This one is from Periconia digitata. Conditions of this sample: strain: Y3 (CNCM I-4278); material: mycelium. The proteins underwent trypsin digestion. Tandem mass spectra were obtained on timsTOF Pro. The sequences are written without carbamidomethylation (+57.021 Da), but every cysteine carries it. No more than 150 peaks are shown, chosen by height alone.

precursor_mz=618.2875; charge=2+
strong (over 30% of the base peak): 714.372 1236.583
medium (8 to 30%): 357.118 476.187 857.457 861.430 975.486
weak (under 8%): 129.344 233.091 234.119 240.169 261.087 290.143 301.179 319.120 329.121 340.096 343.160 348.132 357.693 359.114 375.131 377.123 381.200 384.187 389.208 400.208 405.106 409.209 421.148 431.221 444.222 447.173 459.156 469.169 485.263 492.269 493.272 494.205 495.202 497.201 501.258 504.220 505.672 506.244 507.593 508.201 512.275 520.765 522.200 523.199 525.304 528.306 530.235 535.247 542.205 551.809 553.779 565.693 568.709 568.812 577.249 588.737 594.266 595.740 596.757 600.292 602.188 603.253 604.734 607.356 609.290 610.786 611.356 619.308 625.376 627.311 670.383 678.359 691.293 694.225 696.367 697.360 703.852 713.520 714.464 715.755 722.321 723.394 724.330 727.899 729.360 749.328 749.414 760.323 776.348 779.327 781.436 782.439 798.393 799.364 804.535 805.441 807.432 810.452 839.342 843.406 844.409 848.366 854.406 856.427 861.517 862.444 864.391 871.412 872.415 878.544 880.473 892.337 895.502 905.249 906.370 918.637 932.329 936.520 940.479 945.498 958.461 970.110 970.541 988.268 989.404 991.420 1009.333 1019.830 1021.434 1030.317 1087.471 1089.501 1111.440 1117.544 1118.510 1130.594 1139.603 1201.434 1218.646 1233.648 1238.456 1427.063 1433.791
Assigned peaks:
  290.143 y2
  389.208 y3
  714.372 y6
  357.693 y6 2+
  861.430 y7
  431.221 y7 2+
  975.486 y8
  261.087 b2
  375.131 b3
  522.200 b4
  600.292 y5-NH3
  696.367 y6-H2O
  697.360 y6-NH3
  958.461 y8-NH3
  1089.501 y9-NH3
  357.118 b3-H2O
  233.091 a2
  494.205 a4
  609.290 precursor-H2O 2+
  523.199 b4 isotope
Potential peptides:
1. EMNFPLDVDR	almost certain
Formula: C53H82N14O18S
Calculated mass: 1234.5652 Da
Protein: Pre-rrna processing protein (PDIGIT_LOCUS11727, A0A9W4UPV3)
Species: Periconia digitata